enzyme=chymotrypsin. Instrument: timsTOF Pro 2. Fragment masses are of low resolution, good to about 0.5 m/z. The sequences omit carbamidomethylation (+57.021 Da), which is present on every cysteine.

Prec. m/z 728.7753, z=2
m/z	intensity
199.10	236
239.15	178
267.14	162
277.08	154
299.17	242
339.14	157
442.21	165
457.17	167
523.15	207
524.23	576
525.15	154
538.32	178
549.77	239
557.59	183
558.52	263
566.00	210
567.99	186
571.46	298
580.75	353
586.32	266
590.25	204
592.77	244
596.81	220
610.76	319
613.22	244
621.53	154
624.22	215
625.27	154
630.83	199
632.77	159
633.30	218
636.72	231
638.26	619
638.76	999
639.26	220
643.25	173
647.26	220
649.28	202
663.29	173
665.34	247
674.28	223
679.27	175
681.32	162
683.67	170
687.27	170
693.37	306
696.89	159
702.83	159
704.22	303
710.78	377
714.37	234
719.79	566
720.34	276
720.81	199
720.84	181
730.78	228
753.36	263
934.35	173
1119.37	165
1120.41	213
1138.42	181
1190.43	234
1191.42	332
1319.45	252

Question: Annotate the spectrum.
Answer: 457.17 [y_3]; 704.22 [y_5]; 1119.37 [y_9]; 1190.43 [y_10]; 1319.45 [y_11]; 267.14 [b_2]; 524.23 [b_5]; 753.36 [b_7]; 580.75 [b_10^2]; 638.26 [b_11^2]; 239.15 [a_2]; 719.79 [parent-H2O^2]; 525.15 [b_5 iso1]

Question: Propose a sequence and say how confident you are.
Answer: HEAADTKSCCDY
Posterior probability: 99%
Also possible: -

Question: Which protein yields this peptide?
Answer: Dihydropyrimidinase-related protein 1 (CRMP1, Q14194), residues 124 to 135.

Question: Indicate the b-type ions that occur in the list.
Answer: b2, b5, b7, b10 and b11.